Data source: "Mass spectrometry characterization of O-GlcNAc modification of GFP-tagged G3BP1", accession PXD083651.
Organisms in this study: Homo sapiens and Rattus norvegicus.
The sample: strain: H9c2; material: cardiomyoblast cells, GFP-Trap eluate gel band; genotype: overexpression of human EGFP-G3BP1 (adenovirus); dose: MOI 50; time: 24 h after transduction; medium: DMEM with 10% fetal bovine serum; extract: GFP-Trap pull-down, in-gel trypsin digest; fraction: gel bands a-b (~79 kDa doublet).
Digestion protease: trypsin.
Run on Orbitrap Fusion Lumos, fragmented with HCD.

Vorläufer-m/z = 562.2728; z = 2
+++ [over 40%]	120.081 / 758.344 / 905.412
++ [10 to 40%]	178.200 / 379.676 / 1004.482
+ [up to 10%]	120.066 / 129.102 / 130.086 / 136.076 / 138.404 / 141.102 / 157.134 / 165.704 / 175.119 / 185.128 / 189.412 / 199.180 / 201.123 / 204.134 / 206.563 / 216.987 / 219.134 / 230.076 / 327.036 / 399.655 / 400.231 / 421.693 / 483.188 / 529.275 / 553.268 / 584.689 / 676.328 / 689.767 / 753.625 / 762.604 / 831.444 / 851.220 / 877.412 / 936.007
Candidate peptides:
1) RTAAENDFVT (prob. 99%)
Mods: none | Formula: C47H74N14O18 | Calculated monoisotopic mass: 1122.5306 Da | Precursor error: +0.4 ppm | Protein match: Keratin, type II cytoskeletal 2 epidermal (KRT2, P35908) | Protein's organism: Homo sapiens | Neutral mass: 1122.531 Da | Termini: one end was not made by the enzyme | Residues whose order the peaks leave open: R1-A4, N6-D7
Peaks accounted for: y1 = 120.066 | y2 = 219.134 | b4 = 400.231 | b5 = 529.275 | b7 = 758.344 | b7(2+) = 379.676 | b8 = 905.412 | b9 = 1004.482 | y2-18 = 201.123 | a8 = 877.412 | prec-18(2+) = 553.268 | int. ND = 230.076 | imm F = 120.081